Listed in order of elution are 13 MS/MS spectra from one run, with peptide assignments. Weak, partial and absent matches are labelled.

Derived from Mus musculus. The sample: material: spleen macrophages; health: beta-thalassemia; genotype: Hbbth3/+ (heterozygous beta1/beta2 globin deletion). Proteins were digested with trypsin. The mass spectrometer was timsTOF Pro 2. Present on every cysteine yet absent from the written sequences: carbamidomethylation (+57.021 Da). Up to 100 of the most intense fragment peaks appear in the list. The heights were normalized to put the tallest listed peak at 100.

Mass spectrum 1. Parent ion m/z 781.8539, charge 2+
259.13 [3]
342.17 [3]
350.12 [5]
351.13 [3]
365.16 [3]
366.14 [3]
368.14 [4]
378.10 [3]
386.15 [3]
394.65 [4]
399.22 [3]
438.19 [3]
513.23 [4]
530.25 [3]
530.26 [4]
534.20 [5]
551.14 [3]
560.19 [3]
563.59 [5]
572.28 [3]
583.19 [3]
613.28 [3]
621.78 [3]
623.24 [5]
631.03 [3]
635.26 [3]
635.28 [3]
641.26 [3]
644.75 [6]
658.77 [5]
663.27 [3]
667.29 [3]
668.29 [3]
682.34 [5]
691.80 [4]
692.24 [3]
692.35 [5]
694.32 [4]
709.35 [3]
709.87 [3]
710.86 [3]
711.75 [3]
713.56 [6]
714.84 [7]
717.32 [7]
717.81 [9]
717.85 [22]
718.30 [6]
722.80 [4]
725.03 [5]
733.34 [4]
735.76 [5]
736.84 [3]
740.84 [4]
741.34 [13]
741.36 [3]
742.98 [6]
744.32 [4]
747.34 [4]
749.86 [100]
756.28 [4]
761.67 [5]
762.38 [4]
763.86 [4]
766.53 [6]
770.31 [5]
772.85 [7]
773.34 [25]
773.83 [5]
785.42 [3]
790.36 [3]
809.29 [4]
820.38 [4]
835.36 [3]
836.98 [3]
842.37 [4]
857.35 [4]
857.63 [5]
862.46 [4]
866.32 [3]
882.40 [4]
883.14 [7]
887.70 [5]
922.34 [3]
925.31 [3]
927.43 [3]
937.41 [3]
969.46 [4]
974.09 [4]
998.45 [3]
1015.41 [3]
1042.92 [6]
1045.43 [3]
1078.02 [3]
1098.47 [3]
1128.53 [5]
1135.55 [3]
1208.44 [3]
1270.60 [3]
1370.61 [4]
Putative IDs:
1) KTANDM[+15.9949]IHAENM[+15.9949]R | 90%
Elemental formula: C61H103N21O23S2
Peak identities:
513.23  b5-NH3
530.26  b5
572.28  y5-CH4SO
635.28  y11-CH4SO(2+)
658.77  y11-NH3(2+)
667.29  y11(2+)
717.81  y12(2+)
749.86  parent-CH4SO(2+)
762.38  a7
772.85  parent-H2O(2+)
773.34  y6
790.36  b7
927.43  b8
969.46  y8-CH4SO
1370.61  y12-CH4SO

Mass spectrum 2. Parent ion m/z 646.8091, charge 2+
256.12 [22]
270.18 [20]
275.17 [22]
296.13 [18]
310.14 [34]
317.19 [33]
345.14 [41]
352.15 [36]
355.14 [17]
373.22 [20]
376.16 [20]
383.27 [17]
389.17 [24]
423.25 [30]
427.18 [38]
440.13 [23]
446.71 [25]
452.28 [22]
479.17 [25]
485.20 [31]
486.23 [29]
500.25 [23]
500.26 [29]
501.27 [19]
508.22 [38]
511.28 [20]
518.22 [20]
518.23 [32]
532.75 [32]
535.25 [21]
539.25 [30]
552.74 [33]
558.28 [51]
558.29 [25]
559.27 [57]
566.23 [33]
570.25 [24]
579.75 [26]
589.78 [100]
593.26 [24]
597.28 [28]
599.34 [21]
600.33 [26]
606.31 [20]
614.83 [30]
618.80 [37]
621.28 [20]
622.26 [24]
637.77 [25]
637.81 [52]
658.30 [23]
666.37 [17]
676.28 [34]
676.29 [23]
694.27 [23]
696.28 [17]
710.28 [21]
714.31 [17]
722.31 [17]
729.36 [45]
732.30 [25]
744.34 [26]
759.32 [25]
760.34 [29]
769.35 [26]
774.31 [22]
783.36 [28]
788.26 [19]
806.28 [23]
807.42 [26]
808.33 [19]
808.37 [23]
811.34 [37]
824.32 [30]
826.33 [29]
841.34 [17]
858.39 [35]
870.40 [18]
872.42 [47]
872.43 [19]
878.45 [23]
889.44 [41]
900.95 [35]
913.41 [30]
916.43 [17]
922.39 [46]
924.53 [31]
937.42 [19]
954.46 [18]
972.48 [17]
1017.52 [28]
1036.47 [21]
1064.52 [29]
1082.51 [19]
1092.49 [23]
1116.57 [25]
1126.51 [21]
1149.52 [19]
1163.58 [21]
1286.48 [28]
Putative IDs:
1) IDKLEQDM[+15.9949]ER | 45%
2) EKLEAEM[+15.9949]EAAR | 15%
Peak identities for the leading candidate:
452.28  b4-H2O
486.23  b8-H2O(2+)
532.75  y8(2+)
566.23  y4
599.34  b5
637.81  parent-H2O(2+)
676.28  y5-H2O
694.27  y5
806.28  y6-NH3
1064.52  y8

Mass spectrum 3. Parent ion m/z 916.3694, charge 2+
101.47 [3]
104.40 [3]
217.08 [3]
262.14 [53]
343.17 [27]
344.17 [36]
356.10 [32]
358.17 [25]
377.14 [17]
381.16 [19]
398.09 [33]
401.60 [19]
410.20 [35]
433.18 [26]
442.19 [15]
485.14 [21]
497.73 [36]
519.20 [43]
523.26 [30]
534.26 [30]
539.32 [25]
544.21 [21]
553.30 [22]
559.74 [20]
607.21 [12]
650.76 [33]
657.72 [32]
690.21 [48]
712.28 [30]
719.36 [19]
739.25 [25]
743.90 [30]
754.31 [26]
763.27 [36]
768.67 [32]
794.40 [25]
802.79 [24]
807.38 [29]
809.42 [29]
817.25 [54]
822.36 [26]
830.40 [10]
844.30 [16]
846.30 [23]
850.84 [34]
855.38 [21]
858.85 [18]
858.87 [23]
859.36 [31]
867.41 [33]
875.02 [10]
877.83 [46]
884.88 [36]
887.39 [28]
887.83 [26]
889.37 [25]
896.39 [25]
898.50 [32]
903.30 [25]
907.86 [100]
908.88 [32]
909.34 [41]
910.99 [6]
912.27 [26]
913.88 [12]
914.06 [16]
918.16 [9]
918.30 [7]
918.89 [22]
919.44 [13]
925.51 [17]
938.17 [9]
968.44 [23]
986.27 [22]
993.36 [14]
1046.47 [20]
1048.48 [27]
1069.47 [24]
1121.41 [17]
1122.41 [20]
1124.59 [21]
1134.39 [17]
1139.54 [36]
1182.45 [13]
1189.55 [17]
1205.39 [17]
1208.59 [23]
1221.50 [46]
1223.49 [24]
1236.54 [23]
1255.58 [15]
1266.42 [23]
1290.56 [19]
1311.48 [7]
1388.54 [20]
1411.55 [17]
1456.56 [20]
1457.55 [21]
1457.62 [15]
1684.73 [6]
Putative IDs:
1) DCSREDTQETSFNDK | 99%
Elemental formula: C71H110N22O33S
Peak identities:
262.14  y2
358.17  y3-H2O
519.20  b4
523.26  y4
763.27  b6
822.36  y7-H2O
846.30  b7-H2O
858.85  y14(2+)
859.36  y14(2+)+i
907.86  parent-NH3(2+)
968.44  y8
1069.47  y9
1121.41  b9
1122.41  b9+i
1456.56  b12
1457.55  b12+i

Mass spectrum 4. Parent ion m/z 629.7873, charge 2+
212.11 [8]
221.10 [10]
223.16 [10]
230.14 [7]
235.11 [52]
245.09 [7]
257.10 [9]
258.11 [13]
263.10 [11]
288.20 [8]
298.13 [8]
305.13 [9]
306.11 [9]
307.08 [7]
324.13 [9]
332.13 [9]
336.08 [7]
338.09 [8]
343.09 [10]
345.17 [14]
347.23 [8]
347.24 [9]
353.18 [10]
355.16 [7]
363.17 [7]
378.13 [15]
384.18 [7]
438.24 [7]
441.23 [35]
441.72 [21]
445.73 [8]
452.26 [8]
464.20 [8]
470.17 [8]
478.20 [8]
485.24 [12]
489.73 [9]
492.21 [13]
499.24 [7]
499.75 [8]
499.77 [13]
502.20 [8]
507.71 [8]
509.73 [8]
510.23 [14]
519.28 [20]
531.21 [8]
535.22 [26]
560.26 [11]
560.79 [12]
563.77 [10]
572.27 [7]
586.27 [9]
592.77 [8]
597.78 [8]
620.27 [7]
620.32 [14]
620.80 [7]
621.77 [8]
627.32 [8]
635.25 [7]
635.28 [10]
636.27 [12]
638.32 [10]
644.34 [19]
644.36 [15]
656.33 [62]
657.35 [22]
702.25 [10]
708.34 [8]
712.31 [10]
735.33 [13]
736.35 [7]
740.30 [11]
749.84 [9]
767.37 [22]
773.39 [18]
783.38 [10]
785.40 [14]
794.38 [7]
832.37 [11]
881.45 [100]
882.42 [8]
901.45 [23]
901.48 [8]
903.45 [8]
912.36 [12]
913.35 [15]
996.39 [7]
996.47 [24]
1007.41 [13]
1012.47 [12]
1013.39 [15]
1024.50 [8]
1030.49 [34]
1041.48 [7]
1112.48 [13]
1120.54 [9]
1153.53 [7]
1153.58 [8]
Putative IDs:
1) DFDPQHGDTVK | 99%
Elemental formula: C54H79N15O20
Peak identities:
235.11  a2
245.09  b2-H2O
263.10  b2
347.23  y3
378.13  b3
384.18  y7-NH3(2+)
441.23  y8(2+)
489.73  y9-H2O(2+)
519.28  y5
535.22  internal PQHGD
563.77  y10-NH3(2+)
572.27  y10(2+)
638.32  y6-H2O
656.33  y6
712.31  a6
740.30  b6
767.37  y7-NH3
881.45  y8
912.36  b8
996.47  y9
1013.39  b9
1112.48  b10

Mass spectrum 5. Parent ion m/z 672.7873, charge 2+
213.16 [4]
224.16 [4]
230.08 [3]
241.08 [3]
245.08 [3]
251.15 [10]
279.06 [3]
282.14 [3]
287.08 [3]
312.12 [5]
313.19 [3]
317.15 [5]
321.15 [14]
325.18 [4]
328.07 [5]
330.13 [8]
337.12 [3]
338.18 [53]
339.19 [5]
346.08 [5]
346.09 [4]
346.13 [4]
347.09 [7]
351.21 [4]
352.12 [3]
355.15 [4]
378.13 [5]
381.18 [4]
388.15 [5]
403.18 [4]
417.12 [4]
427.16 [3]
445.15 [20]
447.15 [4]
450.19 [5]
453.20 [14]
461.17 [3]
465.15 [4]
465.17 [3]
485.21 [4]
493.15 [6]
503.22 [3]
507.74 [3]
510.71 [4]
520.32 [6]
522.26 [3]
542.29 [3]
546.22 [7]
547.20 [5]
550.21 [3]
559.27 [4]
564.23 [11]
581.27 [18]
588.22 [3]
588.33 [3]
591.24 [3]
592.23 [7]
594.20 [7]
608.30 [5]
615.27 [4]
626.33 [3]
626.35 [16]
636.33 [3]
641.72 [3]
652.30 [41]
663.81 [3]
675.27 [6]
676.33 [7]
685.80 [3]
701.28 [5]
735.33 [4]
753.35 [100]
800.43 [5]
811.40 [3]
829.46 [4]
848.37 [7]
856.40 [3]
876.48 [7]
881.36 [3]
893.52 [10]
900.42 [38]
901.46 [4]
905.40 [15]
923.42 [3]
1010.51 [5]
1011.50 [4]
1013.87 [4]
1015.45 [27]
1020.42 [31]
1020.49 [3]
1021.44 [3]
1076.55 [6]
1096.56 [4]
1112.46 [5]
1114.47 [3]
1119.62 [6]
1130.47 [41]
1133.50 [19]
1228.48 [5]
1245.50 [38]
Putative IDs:
1) VDDDFTAQDYR | 99%
Elemental formula: C57H81N15O23
Peak identities:
312.12  b3-H2O
321.15  y2-NH3
330.13  b3
338.18  y2
378.13  internal DDF
445.15  b4
453.20  y3
564.23  a5
581.27  y4
592.23  b5
652.30  y5
675.27  b6-H2O
735.33  y6-H2O
753.35  y6
900.42  y7
1015.45  y8
1112.46  y9-H2O
1130.47  y9
1228.48  y10-NH3
1245.50  y10

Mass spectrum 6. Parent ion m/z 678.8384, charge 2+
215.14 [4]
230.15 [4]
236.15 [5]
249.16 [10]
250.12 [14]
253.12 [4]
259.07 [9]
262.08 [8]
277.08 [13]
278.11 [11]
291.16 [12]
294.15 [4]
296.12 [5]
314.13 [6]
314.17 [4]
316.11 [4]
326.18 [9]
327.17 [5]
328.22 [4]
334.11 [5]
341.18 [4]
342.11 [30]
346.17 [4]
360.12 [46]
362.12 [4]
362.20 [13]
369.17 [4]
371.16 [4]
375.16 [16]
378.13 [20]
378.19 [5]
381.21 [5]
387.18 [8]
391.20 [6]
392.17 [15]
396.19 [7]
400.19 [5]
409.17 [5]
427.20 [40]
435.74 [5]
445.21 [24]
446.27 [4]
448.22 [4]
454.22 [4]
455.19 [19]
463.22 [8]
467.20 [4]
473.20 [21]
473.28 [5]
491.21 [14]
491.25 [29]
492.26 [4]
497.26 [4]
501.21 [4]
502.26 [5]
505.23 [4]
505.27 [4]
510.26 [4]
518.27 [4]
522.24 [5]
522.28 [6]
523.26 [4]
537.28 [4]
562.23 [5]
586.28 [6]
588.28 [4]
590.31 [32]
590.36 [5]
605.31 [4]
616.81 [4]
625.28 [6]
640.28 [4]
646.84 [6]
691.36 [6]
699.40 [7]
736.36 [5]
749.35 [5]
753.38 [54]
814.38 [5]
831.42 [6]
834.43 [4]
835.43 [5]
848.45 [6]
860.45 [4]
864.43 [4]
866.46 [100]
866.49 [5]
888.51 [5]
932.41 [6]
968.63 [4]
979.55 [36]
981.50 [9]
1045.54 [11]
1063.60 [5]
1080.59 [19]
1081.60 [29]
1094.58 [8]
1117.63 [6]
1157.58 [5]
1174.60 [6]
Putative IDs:
1) EM[+15.9949]TIIYVEASGK | 99%
Elemental formula: C59H97N13O21S
Peak identities:
259.07  b2-H2O
277.08  b2
291.16  y3
314.13  b3-CH4SO
328.22  internal TII
360.12  b3-H2O
378.13  b3
387.18  internal VEAS
463.22  a4
473.20  b4-H2O
491.21  b4
491.25  y5
586.28  b5-H2O
590.31  y6
605.31  y11-H2O(2+)
646.84  parent-CH4SO(2+)
736.36  y7-NH3
749.35  b6-H2O
753.38  y7
848.45  y8-H2O
866.46  y8
979.55  y9
1080.59  y10

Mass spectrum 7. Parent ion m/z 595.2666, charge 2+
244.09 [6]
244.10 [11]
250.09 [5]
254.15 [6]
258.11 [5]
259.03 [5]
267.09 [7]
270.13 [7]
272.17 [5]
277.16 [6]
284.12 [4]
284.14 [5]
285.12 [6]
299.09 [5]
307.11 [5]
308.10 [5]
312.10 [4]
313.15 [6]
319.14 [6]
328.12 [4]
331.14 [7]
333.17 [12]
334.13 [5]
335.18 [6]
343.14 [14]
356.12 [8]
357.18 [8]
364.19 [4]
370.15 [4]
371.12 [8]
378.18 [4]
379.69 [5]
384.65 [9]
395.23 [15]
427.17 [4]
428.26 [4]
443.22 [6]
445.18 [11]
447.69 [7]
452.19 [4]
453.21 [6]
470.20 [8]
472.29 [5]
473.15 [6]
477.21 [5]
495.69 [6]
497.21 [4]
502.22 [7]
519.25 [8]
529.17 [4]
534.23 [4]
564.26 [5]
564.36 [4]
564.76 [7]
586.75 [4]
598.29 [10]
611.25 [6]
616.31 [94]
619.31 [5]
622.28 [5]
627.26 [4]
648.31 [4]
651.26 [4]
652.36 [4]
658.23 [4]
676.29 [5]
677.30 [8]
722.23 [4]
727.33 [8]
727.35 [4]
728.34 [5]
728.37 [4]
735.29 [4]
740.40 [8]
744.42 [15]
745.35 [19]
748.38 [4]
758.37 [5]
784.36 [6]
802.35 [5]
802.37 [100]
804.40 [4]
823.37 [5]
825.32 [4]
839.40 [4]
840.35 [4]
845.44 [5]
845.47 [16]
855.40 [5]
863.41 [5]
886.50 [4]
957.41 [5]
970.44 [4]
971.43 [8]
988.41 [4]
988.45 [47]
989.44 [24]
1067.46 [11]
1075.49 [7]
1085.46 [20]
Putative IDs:
1) NSWGEPWGEK | 99%
Elemental formula: C54H72N14O17
Peak identities:
284.14  internal PW
333.17  y3
370.15  b3-H2O
427.17  b4-H2O
445.18  b4
502.22  y4-NH3
519.25  y4
586.75  parent-NH3(2+)
598.29  y5-H2O
616.31  y5
727.35  y6-H2O
745.35  y6
784.36  y7-H2O
802.37  y7
970.44  y8-H2O
971.43  y8-NH3
988.45  y8
1075.49  y9

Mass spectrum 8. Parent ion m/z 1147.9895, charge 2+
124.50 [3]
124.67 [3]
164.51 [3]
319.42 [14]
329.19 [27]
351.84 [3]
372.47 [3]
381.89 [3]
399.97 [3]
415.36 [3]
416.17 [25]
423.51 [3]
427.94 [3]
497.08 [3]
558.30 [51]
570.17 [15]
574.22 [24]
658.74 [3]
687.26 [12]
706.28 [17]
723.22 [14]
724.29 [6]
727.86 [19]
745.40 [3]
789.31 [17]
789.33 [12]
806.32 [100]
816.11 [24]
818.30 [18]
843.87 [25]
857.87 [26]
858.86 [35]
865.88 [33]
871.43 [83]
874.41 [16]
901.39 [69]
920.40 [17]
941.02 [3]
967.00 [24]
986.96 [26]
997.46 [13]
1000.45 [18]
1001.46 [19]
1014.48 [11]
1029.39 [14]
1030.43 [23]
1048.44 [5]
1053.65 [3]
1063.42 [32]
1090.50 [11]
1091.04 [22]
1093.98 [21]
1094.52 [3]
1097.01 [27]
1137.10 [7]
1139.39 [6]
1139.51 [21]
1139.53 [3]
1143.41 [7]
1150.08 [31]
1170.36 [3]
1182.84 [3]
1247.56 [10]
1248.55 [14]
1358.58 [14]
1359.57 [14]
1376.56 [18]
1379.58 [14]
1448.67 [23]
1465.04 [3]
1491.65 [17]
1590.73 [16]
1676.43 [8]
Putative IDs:
1) [-17.0265]-QTFESETLECSEPDTQTGPR | 90%
Elemental formula: C94H143N25O40S
Peak identities:
329.19  y3
558.30  y5
687.26  b6-H2O
806.32  b7
871.43  y8
901.39  b8-H2O
1000.45  y9
1001.46  y9+i
1030.43  b9-H2O
1048.44  b9
1358.58  y12-H2O
1359.57  y12-NH3
1376.56  y12
1590.73  y14

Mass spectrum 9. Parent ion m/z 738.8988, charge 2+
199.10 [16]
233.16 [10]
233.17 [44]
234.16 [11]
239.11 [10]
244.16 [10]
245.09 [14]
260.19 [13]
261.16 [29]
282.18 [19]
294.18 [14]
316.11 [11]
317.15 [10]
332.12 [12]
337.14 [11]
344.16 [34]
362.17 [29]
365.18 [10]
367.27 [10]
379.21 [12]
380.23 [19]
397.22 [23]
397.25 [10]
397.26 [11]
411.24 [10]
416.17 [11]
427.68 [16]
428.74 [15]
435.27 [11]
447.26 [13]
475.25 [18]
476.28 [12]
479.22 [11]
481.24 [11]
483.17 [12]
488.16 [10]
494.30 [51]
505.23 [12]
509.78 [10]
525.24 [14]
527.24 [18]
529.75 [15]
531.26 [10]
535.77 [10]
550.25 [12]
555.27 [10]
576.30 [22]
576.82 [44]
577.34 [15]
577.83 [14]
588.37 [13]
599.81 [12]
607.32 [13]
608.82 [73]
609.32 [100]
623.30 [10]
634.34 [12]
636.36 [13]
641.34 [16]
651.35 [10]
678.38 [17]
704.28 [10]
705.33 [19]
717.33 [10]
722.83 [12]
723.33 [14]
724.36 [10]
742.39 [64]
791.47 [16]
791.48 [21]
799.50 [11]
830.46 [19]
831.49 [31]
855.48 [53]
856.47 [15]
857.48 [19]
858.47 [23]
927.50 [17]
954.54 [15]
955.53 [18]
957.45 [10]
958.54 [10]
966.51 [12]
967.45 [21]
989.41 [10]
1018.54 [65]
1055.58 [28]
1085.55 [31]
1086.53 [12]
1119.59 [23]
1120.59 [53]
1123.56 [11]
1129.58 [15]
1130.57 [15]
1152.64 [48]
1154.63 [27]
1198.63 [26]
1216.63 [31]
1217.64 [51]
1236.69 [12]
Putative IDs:
1) FLPTYLTM[+15.9949]PHIK | 99%
Elemental formula: C71H109N15O17S
Peak identities:
233.17  a2
260.19  y2
261.16  b2
362.17  internal LTM[+15.9949]
380.23  y3-NH3
397.26  y3
475.25  internal LPTY
494.30  y4
509.78  y8(2+)
525.24  internal YLTM[+15.9949]
576.30  internal PTYLT
576.82  y10-CH4SO(2+)
577.34  y5-CH4SO
599.81  y10-H2O(2+)
608.82  y10(2+)
609.32  y10(2+)+i
641.34  y5
742.39  y6
791.47  y7-CH4SO
855.48  y7
954.54  y8-CH4SO
1018.54  y8
1055.58  y9-CH4SO
1119.59  y9
1152.64  y10-CH4SO
1198.63  y10-H2O
1216.63  y10

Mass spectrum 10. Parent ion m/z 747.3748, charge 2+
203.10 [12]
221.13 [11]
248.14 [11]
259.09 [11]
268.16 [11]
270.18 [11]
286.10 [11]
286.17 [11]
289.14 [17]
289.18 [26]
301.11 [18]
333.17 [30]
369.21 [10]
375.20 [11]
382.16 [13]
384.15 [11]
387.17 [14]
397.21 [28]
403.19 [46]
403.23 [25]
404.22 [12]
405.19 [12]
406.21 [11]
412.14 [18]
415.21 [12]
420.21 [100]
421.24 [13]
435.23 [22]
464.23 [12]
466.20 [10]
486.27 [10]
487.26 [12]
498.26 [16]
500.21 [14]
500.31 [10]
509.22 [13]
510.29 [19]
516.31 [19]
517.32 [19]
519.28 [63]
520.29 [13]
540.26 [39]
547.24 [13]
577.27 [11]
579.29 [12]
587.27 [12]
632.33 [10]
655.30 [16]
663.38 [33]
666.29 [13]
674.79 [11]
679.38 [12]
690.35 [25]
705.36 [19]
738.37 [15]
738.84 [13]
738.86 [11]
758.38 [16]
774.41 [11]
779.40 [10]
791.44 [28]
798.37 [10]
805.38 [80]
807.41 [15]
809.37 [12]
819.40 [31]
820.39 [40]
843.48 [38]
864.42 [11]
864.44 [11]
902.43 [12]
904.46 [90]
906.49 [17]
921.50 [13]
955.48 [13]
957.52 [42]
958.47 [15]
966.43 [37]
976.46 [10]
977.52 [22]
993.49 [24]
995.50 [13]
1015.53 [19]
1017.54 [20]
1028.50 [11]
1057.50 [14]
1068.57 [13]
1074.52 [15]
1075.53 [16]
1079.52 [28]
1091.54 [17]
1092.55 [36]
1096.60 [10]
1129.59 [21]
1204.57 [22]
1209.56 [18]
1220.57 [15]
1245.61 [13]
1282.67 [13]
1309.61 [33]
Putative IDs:
1) ALTELM[+15.9949]NWVSEGK | 99%
Elemental formula: C65H104N16O22S
Peak identities:
268.16  b3-H2O
333.17  y3
397.21  b4-H2O
415.21  b4
420.21  y4
510.29  b5-H2O
519.28  y5
540.26  y9(2+)
547.24  internal M[+15.9949]NWV
655.30  y11(2+)
705.36  y6
738.37  parent-H2O(2+)
738.86  parent-NH3(2+)
819.40  y7
902.43  y8-CH4SO
966.43  y8
1057.50  b9-NH3
1074.52  b9
1075.53  b9+i
1079.52  y9
1245.61  y11-CH4SO
1309.61  y11

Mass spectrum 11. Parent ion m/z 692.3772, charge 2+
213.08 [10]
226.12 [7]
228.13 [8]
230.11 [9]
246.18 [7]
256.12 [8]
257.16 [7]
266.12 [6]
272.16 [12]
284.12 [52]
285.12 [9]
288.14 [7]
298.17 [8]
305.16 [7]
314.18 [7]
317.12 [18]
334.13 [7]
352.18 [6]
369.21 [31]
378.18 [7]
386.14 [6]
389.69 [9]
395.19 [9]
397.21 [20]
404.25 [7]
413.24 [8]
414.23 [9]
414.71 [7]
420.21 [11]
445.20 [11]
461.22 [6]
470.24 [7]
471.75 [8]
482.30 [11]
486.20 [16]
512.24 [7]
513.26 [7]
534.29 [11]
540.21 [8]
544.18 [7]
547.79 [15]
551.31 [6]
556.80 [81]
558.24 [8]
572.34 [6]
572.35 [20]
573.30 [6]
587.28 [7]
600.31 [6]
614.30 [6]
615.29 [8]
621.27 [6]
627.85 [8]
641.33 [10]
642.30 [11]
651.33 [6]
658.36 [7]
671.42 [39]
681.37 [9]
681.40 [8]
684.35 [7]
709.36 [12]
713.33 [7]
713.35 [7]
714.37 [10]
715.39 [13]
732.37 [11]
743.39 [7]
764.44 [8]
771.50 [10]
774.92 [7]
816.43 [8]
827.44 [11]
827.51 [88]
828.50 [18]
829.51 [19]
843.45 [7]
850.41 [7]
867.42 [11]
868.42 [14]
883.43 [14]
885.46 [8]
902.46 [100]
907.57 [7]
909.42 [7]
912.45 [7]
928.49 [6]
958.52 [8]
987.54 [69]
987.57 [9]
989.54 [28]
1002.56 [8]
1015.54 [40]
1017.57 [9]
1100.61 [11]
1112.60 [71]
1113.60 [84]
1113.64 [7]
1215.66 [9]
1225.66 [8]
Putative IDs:
1) APDICGVVAAAIAR | 95%
Elemental formula: C59H102N18O18S
Peak identities:
256.12  a3
266.12  b3-H2O
284.12  b3
397.21  b4
486.20  internal PDIC
572.35  y6
671.42  y7
713.33  b7
827.51  y9
883.43  b9
987.54  y10
1100.61  y11
1215.66  y12

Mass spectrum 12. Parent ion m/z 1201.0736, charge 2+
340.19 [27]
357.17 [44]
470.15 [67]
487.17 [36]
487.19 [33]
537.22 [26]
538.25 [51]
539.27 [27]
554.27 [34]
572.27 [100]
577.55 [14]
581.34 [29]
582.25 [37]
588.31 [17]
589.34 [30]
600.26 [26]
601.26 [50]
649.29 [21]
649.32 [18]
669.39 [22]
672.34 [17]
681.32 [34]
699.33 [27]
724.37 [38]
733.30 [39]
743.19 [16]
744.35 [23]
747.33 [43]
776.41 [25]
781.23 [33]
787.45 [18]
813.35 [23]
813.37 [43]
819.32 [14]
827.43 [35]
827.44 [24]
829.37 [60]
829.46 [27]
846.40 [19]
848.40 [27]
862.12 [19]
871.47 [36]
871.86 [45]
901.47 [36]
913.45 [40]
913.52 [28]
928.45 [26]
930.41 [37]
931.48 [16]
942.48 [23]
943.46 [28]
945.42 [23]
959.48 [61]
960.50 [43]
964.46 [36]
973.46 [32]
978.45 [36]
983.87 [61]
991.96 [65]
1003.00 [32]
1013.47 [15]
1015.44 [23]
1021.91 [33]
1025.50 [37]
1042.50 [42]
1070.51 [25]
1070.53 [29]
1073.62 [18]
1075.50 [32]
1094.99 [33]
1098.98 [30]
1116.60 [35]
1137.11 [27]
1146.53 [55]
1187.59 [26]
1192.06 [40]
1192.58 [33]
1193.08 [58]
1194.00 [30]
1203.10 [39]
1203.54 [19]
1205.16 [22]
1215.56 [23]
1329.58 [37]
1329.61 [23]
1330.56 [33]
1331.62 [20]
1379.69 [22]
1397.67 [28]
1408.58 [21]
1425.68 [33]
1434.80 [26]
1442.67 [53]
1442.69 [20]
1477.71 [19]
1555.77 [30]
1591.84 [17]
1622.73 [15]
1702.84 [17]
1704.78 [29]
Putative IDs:
1) QDQDIVFLIDGSGSISSTDFEK | 99%
Elemental formula: C104H161N25O40
Peak identities:
470.15  b4-NH3
487.17  b4
538.25  y4
582.25  b5-H2O
600.26  b5
681.32  b6-H2O
699.33  b6
813.37  y7
829.37  b7-NH3
846.40  b7
959.48  b8
1013.47  y9
1070.51  y10
1070.53  y20-H2O(2+)
1187.59  b10
1192.06  parent-H2O(2+)
1192.58  parent-NH3(2+)
1193.08  parent-NH3(2+)+i
1329.58  y13
1442.67  y14
1555.77  y15
1702.84  y16

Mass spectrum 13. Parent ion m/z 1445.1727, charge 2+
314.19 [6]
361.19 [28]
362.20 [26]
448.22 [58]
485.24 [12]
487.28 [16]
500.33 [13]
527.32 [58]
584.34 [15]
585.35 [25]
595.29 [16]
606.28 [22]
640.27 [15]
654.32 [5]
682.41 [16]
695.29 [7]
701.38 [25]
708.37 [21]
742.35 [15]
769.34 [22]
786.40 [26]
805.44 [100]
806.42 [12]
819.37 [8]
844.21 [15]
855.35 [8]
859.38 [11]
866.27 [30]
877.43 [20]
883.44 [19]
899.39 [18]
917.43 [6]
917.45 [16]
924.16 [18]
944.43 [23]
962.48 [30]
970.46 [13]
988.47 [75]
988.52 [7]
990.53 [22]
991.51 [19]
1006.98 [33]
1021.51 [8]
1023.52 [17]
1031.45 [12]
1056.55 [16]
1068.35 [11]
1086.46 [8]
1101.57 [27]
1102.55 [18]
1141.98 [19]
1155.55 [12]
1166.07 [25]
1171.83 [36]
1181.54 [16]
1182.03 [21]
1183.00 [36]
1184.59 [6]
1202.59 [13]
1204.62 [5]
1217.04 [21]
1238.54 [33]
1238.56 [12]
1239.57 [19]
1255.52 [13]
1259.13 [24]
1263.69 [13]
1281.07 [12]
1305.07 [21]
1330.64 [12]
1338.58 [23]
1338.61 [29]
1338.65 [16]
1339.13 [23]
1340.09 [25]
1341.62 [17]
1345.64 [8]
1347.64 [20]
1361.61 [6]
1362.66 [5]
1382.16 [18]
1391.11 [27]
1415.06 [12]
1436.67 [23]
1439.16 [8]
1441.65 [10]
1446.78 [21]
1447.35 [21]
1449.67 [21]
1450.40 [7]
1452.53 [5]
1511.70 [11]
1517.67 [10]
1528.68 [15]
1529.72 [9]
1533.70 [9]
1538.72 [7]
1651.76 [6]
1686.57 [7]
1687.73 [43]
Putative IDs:
1) TIAQIGDSMALTCSTTGCESPLFSWR | 99%
Elemental formula: C122H193N33O42S3
Peak identities:
448.22  y3
527.32  b5
584.34  b6
595.29  y4
786.40  b8
805.44  y6
917.43  b9
970.46  b10-H2O
988.47  b10
1021.51  y8
1101.57  b11
1181.54  y9
1182.03  y21(2+)
1184.59  b12-H2O
1202.59  b12
1238.56  y10
1345.64  b13-NH3
1362.66  b13
1436.67  parent-NH3(2+)
1449.67  b14
1533.70  b15-NH3
1651.76  b16
1687.73  y14